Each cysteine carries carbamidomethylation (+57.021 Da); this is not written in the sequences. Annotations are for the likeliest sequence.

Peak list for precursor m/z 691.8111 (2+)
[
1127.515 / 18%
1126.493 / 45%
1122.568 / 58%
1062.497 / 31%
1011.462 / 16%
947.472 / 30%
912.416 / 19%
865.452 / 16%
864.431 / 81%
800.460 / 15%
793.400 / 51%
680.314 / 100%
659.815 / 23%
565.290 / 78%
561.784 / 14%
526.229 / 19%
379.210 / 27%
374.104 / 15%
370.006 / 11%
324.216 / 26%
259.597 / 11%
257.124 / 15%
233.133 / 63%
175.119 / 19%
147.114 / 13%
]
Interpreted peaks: 175.119 y1, 379.210 y3, 565.290 y4, 680.314 y5, 793.400 y6, 864.431 y7, 1011.462 y8, 1126.493 y9, 257.124 b3, 947.472 y8-CH4SO, 1062.497 y9-CH4SO, 526.229 b6-CH4SO, 659.815 precursor-CH4SO++
Sequence: AGQDM(+15.99)AIDWGFR
Confidence: 99%
PTMs: oxidation on M5
Organism: Ramazzottius varieornatus
Observed mass: 1381.608 Da

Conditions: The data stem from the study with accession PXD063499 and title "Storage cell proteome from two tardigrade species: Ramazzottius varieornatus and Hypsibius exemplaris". Organisms in this study: Ramazzottius varieornatus and Hypsibius exemplaris. Storage cells from 100 starved adults per replicate isolated in HBSS, filtered (35 µm), processed with iST kit (lysis, trypsin digestion); nanoLC C18 120 min gradient, Orbitrap Exploris 480 with FAIMS (CV -45/-60), DDA HCD. Experimental condition: material: storage cells; treatment: starved 48 h. The peptides come from proteins digested with trypsin. Which instrument and fragmentation? Orbitrap Exploris 480 and HCD.